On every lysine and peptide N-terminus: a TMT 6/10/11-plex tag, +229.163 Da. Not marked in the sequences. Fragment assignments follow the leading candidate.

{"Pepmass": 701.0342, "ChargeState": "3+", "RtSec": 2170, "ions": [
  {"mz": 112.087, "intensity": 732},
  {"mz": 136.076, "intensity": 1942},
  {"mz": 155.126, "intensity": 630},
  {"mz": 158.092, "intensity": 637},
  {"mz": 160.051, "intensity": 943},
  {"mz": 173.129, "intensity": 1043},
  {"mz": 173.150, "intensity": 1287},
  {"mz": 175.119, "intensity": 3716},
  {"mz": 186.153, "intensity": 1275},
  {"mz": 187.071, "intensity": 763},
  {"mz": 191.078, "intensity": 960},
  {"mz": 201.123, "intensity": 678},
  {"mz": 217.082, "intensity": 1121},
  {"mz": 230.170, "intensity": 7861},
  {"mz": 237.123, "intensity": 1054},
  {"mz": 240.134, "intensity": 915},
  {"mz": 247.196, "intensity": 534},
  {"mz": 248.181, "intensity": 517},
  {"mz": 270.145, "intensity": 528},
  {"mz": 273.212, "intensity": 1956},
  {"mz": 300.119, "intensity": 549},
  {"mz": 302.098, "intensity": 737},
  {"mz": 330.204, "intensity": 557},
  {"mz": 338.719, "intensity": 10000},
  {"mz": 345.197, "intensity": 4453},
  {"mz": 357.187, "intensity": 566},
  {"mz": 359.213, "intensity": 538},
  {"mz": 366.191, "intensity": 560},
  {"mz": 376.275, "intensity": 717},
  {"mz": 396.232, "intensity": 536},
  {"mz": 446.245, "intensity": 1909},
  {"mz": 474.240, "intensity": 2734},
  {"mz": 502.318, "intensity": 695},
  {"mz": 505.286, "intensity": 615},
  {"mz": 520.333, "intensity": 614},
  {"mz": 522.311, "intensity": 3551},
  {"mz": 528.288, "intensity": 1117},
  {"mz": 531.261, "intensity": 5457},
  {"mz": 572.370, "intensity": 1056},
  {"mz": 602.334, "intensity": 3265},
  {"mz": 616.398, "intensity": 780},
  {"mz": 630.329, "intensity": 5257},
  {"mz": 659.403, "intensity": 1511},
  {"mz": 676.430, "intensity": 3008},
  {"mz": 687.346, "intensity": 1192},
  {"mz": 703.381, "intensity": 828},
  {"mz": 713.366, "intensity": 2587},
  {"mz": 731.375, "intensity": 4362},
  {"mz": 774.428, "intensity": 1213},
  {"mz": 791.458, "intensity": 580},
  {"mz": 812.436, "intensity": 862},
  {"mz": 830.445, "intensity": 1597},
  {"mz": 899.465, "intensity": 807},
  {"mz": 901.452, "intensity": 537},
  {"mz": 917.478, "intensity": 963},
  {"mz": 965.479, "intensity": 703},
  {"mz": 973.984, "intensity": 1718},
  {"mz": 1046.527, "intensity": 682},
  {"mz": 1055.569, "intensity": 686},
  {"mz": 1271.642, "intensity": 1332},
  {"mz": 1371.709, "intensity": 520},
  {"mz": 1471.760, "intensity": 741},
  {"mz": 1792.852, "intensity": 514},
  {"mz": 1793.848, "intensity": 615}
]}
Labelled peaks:
175.12	y(1)
676.43	y(4)
338.72	y(4)^2+
791.46	y(5)
396.23	y(5)^2+
1055.57	y(7)
528.29	y(7)^2+
1271.64	y(9)
1471.76	y(11)
345.20	b(1)
474.24	b(2)
531.26	b(3)
630.33	b(4)
731.38	b(5)
830.45	b(6)
917.48	b(7)
1046.53	b(8)
158.09	y(1)-17
572.37	y(3)-17
659.40	y(4)-17
330.20	y(4)-17^2+
774.43	y(5)-17
713.37	b(5)-18
812.44	b(6)-18
899.47	b(7)-18
446.25	a(2)
602.33	a(4)
703.38	a(5)
173.13	int(VT-28)
187.07	int(EG)
201.12	int(VT)
217.08	int(SE)
502.32	int(SGK)
112.09	R-17 immonium
136.08	Y immonium
230.17	intact tag
Best hit: DEGVTVSETYDSGKR
Conf.: high, 99%
Error: +3.2 ppm
Matched intensity: 75%
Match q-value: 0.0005
Protein: SMP domain-containing protein (KIW84_056655, A0A9D4X228)
Residues: 83-97
Neutral mass: 2100.081 Da
Stretches of unproven order: T9-Y10, S12-K14

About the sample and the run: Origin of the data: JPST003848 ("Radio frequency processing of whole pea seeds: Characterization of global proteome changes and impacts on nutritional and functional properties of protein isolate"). Species of origin: Lathyrus oleraceus subsp. oleraceus. Experimental condition: material: seed protein isolate. Protein digestion was performed with trypsin. Spectra were acquired by HCD fragmentation; the instrument was Q Exactive.